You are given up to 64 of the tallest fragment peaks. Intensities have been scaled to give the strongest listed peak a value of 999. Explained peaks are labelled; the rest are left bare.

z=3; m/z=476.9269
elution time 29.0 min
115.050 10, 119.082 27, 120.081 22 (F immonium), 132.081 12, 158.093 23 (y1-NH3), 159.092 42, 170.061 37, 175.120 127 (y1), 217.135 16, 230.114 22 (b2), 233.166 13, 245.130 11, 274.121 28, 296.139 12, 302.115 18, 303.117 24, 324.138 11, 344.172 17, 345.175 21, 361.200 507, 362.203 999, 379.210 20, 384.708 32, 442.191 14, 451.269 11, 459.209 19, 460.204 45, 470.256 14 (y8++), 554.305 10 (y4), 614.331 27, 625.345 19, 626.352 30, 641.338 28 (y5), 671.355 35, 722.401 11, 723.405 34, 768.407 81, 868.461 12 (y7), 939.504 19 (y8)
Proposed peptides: {"TQFLANISHELR": 0.90}
Molecular formula: C63H101N19O19; Calculated mass: 1427.7521 Da; Precursor mass error: +4.7 ppm; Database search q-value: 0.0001; Observed mass: 1427.759 Da; Order not shown by the fragments: T1-Q2, F3-L4, N6-I7, H9-L11
Probable co-eluting peptide: WPGYYIR, charge 2, m/z 477.75; its peaks: y3 451.27, y4 614.33, y5 671.36, y6 768.41

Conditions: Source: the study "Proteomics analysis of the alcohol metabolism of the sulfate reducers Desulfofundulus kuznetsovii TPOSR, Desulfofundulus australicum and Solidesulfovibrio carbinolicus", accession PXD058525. Recorded for this sample: material: cells; genotype: wild type; treatment: electron donor: methanol; dose: 20 mM; medium: sulfate basal medium with cobalt and vitamin B12; time: mid-exponential phase. Digestion protease: trypsin. Mass spectrometer: Orbitrap Exploris 480. Fragmentation method: HCD.